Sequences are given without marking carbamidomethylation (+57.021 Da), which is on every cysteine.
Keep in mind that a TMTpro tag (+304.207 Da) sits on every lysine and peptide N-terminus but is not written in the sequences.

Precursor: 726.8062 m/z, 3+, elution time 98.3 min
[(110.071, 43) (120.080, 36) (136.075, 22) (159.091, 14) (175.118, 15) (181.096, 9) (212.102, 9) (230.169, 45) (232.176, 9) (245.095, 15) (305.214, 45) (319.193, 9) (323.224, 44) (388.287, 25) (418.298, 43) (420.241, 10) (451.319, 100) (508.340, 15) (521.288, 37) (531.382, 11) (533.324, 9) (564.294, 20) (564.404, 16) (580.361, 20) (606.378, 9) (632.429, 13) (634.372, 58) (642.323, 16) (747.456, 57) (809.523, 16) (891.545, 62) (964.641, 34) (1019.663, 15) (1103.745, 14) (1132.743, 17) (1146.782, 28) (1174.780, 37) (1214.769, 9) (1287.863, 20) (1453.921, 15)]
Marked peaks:
m/z 451.32: y1
m/z 580.36: y2
m/z 891.55: y5
m/z 1214.77: y8
m/z 964.64: b4
m/z 1174.78: b6
m/z 1287.86: b7
m/z 1146.78: a6
m/z 305.21: whole tag
Rank 1: GGLKPLIPTLEK
P(correct): 0.90
Molecular formula: C83[13C]21H179N17[15N]6O25
Monoisotopic mass: 2177.3969 Da
Backbone bonds with an ion: 5 of 11
Protein match: Pumilio homolog 3 (Pum3, Q8BKS9)
Taxon: Mus musculus

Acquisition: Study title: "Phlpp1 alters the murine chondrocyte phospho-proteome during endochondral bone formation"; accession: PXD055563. Derived from Mus musculus. The sample: material: chondrocytes; extract: total protein (unenriched); fraction: 12. Peptides were generated by digestion with trypsin. The instrument used was Orbitrap Fusion Lumos.